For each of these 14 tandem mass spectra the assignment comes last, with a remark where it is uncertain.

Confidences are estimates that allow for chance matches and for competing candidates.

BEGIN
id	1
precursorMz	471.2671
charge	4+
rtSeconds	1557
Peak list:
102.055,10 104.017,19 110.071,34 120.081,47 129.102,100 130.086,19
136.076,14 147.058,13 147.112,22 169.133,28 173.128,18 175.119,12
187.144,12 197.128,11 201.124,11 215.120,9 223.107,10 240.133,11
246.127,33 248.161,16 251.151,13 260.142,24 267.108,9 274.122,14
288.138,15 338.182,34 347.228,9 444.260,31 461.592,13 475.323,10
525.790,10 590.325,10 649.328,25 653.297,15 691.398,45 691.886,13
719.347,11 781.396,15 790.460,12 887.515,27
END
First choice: LC[Propionamide]VLHEKTPVSEKVTK - 90%
Chemical formula: C83H144N22O25S
Share of listed intensity explained: 51%
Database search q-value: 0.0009
Annotation:
102.055	imm. E
110.071	imm. H
129.102	y1-H2O
130.086	y1-NH3
147.112	y1
248.161	y2
260.142	a2
288.138	b2
347.228	y3
444.260	y8++
461.592	y12+++
475.323	y4
590.325	y15+++
691.398	y6
691.886	y12++
790.460	y7
887.515	y8

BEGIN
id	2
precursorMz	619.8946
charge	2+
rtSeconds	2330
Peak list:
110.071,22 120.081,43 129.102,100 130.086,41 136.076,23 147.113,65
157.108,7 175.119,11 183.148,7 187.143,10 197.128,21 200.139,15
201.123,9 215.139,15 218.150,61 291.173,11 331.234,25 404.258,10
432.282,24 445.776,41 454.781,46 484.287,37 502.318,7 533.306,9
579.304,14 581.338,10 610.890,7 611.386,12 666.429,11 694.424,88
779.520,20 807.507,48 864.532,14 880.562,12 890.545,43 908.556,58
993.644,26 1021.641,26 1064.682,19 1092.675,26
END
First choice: no confident match

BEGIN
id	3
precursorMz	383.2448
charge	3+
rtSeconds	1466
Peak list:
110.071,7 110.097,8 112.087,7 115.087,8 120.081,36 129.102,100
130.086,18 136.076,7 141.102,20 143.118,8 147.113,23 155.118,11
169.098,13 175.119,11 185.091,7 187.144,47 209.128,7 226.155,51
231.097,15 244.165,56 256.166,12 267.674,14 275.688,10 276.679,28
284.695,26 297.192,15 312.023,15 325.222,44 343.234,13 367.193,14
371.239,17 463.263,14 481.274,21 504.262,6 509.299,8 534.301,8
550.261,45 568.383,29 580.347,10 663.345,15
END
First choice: [Delta:H(2)C(2)]-AAKPSVPKVPK - 70%
Annotation:
129.102	y1-H2O
130.086	y1-NH3
141.102	a2
147.113	y1
169.098	b2
226.155	y2-H2O
244.165	y2
284.695	y5++
297.192	b3
325.222	y3-H2O
343.234	y3
463.263	b5-H2O
481.274	b5
568.383	y5
580.347	b6

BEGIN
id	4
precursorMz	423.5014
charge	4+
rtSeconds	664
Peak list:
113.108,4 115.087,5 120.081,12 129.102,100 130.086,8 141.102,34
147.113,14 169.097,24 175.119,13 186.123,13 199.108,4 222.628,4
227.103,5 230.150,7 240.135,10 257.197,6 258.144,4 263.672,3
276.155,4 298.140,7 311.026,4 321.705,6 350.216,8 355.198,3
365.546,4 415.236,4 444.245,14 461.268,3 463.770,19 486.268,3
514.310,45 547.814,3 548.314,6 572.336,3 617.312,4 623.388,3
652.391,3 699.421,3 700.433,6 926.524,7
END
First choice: [Delta:H(2)C(2)]-AAATKKPAPEKKPAEK - 85%
Share of listed intensity explained: 63%
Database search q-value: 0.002
Annotation:
129.102	y1-H2O
130.086	y1-NH3
141.102	a2
147.113	y1
169.097	b2
222.628	y4++
240.135	b3
258.144	y2-H2O
276.155	y2
298.140	internal APE
355.198	internal PEK
365.546	y10+++
444.245	y4
463.770	y8++
547.814	y10++
572.336	y5
699.421	b14-H2O++
700.433	y6
926.524	y8

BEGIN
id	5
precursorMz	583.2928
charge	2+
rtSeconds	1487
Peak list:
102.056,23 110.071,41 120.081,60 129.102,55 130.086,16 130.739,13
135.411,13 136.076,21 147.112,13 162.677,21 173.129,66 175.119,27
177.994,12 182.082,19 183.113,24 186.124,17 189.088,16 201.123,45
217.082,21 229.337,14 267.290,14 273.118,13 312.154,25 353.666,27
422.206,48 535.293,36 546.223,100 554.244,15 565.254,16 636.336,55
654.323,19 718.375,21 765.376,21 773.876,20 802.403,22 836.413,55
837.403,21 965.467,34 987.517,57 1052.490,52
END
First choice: ISEAETLC[Propionamide]TK - 75%
Annotation:
102.056	imm. E
129.102	y1-H2O
130.086	y1-NH3
147.112	y1
173.129	a2
183.113	b2-H2O
189.088	internal SE-CO
201.123	b2
217.082	internal SE
312.154	b3-H2O
422.206	y3
535.293	y4
636.336	y5
765.376	y6
836.413	y7
965.467	y8
1052.490	y9

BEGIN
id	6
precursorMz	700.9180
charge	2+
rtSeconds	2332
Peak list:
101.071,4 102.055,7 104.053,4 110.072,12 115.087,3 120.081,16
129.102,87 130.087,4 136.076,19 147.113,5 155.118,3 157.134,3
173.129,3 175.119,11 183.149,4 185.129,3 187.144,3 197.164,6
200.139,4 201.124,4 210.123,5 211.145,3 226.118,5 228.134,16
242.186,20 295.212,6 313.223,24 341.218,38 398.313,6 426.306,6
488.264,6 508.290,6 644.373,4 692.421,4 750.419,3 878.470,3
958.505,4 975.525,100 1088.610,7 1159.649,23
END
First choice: IKAIPQLQ[Deamidated]GYLR - 95%
Chemical formula: C65H109N17O17
Share of listed intensity explained: 56%
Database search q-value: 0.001
Annotation:
101.071	imm. Q
136.076	imm. Y
157.134	internal AI-CO
175.119	y1
183.149	internal IP-CO
185.129	internal AI
200.139	internal KA
211.145	internal IP
226.118	internal PQ
242.186	b2
295.212	b3-H2O
313.223	b3
398.313	a4
426.306	b4
488.264	y8++
508.290	y4
644.373	y11++
750.419	y6
878.470	y7
958.505	y8-NH3
975.525	y8
1088.610	y9
1159.649	y10

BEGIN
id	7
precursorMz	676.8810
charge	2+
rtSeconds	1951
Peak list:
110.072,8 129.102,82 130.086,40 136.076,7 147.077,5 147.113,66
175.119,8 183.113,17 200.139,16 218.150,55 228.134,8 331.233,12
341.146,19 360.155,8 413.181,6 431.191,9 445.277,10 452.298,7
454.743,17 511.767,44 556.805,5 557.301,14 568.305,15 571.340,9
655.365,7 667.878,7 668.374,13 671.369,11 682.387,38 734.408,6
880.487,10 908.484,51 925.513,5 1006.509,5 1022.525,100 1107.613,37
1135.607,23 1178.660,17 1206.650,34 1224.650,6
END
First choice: [Delta:H(2)C(2)]-VGIRETPENLAK - 85%
Share of listed intensity explained: 85%
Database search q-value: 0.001
Annotation:
129.102	y1-H2O
130.086	y1-NH3
147.113	y1
183.113	b2
200.139	y2-H2O
218.150	y2
228.134	internal NL
331.233	y3
341.146	internal PEN
445.277	y4
452.298	b4
454.743	b8++
511.767	b9++
568.305	b10++
667.878	parent-H2O++
668.374	parent-NH3++
671.369	y6
682.387	b6
880.487	a8
908.484	b8
1022.525	b9
1107.613	a10
1135.607	b10
1206.650	b11

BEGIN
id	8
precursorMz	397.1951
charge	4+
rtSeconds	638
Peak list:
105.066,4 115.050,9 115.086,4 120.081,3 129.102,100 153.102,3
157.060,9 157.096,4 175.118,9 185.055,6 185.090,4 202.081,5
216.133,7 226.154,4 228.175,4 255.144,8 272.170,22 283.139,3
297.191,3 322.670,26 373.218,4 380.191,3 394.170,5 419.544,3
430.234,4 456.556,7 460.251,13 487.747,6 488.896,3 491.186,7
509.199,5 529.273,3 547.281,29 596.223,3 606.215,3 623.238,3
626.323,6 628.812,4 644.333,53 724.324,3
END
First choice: SNQN[Ammonia-loss]GKDSKPSSTPR - 65%
Annotation:
157.096	internal PS-CO
175.118	y1
185.055	b2-NH3
185.090	internal PS
202.081	b2
216.133	internal SK
226.154	internal KP
255.144	y2-NH3
272.170	y2
283.139	internal N[Ammonia-loss]GK
322.670	y6++
373.218	y3
419.544	y12+++
430.234	y8++
460.251	y4
487.747	y9++
529.273	y5-H2O
547.281	y5
626.323	y6-H2O
628.812	y12++
644.333	y6

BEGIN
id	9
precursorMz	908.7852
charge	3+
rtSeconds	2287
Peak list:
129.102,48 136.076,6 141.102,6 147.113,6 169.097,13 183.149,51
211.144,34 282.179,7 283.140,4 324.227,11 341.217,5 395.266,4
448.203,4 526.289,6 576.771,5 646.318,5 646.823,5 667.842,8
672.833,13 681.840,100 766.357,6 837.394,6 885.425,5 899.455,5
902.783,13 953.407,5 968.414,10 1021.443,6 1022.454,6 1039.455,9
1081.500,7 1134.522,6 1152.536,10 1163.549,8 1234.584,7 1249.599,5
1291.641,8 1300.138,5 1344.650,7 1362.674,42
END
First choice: unknown

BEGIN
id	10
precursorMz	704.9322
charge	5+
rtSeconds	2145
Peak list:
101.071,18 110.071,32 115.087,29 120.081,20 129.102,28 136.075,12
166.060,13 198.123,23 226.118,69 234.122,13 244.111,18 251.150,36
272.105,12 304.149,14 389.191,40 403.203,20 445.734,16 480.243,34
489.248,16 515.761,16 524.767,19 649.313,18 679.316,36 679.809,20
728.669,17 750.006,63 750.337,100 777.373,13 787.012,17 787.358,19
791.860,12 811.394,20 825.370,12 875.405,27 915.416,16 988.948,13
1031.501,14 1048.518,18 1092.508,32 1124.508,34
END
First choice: no reliable match

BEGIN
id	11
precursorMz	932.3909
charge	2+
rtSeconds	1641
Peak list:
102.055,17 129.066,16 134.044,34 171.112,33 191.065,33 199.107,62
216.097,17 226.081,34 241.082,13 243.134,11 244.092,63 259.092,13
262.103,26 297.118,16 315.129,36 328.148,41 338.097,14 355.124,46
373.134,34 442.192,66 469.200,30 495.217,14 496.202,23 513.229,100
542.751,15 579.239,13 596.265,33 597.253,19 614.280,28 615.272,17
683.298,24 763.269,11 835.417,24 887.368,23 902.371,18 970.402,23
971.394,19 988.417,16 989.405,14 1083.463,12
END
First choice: [Delta:H(2)C(2)]-TAENATSGETLEENEAGD - 90%
Share of listed intensity explained: 77%
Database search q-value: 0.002
Annotation:
102.055	imm. E
129.066	internal AG
134.044	y1
171.112	a2
191.065	y2
199.107	b2
241.082	internal EE-H2O
243.134	internal LE
244.092	y3-H2O
259.092	internal EE
262.103	y3
297.118	internal AEN-H2O
315.129	internal AEN
328.148	b3
373.134	y4-H2O
442.192	b4
495.217	b5-H2O
496.202	b5-NH3
513.229	b5
596.265	b6-H2O
597.253	b6-NH3
614.280	b6
683.298	b7-H2O
763.269	y7
887.368	b9
970.402	b10-H2O
971.394	b10-NH3
988.417	b10

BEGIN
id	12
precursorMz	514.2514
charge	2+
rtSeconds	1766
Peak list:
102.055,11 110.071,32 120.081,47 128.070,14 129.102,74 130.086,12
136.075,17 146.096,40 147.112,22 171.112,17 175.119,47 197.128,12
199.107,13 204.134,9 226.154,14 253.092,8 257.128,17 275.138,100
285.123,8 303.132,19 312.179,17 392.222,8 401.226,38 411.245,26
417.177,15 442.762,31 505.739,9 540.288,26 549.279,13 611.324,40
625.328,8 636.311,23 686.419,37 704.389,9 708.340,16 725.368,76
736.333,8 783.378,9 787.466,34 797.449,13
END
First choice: [Delta:H(2)C(2)]-EFNAEVHR - 80%
Annotation:
102.055	imm. E
110.071	imm. H
120.081	imm. F
128.070	a1
175.119	y1
275.138	a2
285.123	b2-H2O
303.132	b2
312.179	y2
411.245	y3
417.177	b3
505.739	parent-NH3++
540.288	y4
611.324	y5
708.340	y6-NH3
725.368	y6

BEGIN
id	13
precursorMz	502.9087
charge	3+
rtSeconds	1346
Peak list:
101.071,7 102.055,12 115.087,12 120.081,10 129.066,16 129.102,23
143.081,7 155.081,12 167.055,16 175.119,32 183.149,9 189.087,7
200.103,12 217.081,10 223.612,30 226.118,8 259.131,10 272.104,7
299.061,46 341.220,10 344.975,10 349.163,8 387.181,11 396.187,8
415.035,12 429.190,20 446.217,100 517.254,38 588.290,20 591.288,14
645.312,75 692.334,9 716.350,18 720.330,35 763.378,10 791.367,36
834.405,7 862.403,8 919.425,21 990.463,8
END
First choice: TGRFEEAAGAAPC[Propionamide]R - 90%
Chemical formula: C62H99N21O21S
Share of listed intensity explained: 78%
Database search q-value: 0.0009
Annotation:
101.071	internal AG-CO
102.055	imm. E
115.087	internal AA-CO
120.081	imm. F
129.066	internal AG
143.081	internal AA
175.119	y1
200.103	internal AAG
223.612	y3++
259.131	y4++
272.104	internal PC[Propionamide]
349.163	y2
387.181	b7-H2O++
396.187	b7++
429.190	y3-NH3
446.217	y3
517.254	y4
588.290	y5
591.288	b5
645.312	y6
692.334	a6
716.350	y7
720.330	b6
791.367	b7
834.405	a8
862.403	b8
919.425	b9
990.463	b10

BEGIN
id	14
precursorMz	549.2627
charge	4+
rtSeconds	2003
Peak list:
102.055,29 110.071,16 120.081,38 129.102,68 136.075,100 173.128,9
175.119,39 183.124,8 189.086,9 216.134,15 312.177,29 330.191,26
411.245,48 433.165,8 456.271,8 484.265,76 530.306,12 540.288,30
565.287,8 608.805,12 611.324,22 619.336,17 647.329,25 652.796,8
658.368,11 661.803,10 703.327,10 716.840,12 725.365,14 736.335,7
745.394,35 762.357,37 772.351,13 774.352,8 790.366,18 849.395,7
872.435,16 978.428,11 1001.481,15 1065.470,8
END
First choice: [Delta:H(2)C(2)]-RFPGYDSESKEFNAEVHR - 85%
Share of listed intensity explained: 78%
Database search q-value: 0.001
Annotation:
102.055	imm. E
110.071	imm. H
120.081	imm. F
136.075	imm. Y
175.119	y1
183.124	b1
216.134	internal SK
312.177	y2
330.191	b2
411.245	y3
456.271	a4
484.265	b4
540.288	y4
565.287	y9++
608.805	y10++
611.324	y5
619.336	a5
647.329	b5
652.796	b11-H2O++
661.803	b11++
716.840	y12++
725.365	y6
762.357	b6
774.352	y13++
849.395	b7
872.435	y7
978.428	b8
1001.481	y8
1065.470	b9

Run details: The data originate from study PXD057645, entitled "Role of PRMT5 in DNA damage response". The origin of the sample is Homo sapiens. Digestion enzyme: trypsin. Setup: Orbitrap Exploris 240, HCD.